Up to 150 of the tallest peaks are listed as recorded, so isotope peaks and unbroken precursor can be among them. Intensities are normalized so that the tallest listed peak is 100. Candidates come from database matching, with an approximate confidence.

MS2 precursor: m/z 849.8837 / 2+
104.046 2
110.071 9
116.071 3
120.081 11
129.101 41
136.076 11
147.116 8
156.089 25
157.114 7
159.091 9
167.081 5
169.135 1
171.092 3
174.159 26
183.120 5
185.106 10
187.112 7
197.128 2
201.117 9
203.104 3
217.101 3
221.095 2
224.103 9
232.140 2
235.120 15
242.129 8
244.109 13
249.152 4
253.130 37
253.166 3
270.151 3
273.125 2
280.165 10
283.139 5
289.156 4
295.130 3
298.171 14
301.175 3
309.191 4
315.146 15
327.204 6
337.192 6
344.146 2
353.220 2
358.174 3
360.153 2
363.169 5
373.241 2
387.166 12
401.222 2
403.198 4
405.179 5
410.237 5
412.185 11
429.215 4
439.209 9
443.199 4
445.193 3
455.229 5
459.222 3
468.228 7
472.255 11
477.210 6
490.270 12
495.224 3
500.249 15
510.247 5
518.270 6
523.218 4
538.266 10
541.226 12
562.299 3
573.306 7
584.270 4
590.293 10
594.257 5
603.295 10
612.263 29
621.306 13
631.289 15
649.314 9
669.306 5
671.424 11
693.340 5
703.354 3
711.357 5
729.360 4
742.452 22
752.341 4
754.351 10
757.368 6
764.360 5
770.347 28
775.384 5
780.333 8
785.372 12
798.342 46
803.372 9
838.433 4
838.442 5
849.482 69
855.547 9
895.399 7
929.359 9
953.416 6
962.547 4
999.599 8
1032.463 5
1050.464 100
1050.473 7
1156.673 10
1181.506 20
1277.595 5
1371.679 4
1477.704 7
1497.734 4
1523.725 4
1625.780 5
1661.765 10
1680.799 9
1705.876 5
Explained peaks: 110.071 = imm(H) | 136.076 = imm(Y) | 159.091 = imm(W) | 221.095 = b2 | 235.120 = y2-H2O | 253.130 = y2 | 283.139 = internal PGGA | 387.166 = b4-H2O | 405.179 = b4 | 412.185 = internal PGGAE | 429.215 = internal PSLM | 439.209 = y3 | 477.210 = y9++ | 500.249 = b5-H2O | 510.247 = y4 | 541.226 = internal PGGAEE | 631.289 = b6-H2O | 775.384 = a8 | 785.372 = b8-H2O | 803.372 = b8 | 953.416 = y9 | 1032.463 = y10-H2O | 1050.464 = y10 | 1181.506 = y11
Call: YGPSLMPGGAEEAWPH (99%)
Molecular formula: C77H107N19O23S | Explained intensity: 29% | Bonds covered: 9 of 15 | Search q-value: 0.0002 | Cleavage: one end was not made by the enzyme

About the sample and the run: Digestion was done with trypsin.